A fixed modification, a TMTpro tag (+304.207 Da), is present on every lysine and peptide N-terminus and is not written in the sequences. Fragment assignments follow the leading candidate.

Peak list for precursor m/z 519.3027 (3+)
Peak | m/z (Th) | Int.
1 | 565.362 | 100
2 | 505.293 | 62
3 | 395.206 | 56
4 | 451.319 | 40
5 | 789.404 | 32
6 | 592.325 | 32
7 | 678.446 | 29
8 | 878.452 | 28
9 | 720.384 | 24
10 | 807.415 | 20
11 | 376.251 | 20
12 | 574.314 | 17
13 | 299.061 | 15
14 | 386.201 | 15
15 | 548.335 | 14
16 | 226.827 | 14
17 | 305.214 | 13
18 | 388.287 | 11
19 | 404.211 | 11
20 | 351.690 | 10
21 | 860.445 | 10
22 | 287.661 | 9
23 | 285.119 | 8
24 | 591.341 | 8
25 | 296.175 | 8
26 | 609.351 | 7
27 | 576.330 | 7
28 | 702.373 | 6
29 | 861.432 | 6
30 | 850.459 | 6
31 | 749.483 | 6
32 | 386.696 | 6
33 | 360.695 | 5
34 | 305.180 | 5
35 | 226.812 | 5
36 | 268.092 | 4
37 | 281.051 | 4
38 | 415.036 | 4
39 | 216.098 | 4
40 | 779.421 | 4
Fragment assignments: y1+ = 451.32, y2+ = 565.36, y3+ = 678.45, y4+ = 749.48, b1+ = 376.25, b2+ = 505.29, b3+ = 592.33, b4+ = 720.38, b5+ = 807.42, b6+ = 878.45, y2-NH3+ = 548.34, b3-H2O+ = 574.31, b4-H2O+ = 702.37, b5-H2O+ = 789.40, b6-H2O+ = 860.45, b6-NH3+ = 861.43, a5+ = 779.42, a6+ = 850.46, int SQ = 216.10, int SAIN = 386.20, whole tag = 305.21
Likeliest peptide: AESQSAINK 99%
PTMs: only the fixed ones
Elemental formula: C54[13C]14H116N14[15N]4O22
Theoretical neutral mass: 1554.8863 Da
Error: +0.0 ppm
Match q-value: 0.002
Source protein: Uncharacterized protein (Bd2697, Q6MJS2)
Protein's organism: Bdellovibrio bacteriovorus
Observed mass: 1554.886 Da
Order taken from the database: none

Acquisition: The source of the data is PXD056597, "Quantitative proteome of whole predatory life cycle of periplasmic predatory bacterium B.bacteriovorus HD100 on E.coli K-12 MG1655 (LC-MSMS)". The sample derives from Bdellovibrio bacteriovorus HD100. Recorded for this sample: strain: HD100 and K-12 MG1655; material: cell pellet; genotype: wild type; medium: Ca/HEPES buffer. The digestion used trypsin. The instrument used was Orbitrap Fusion Lumos.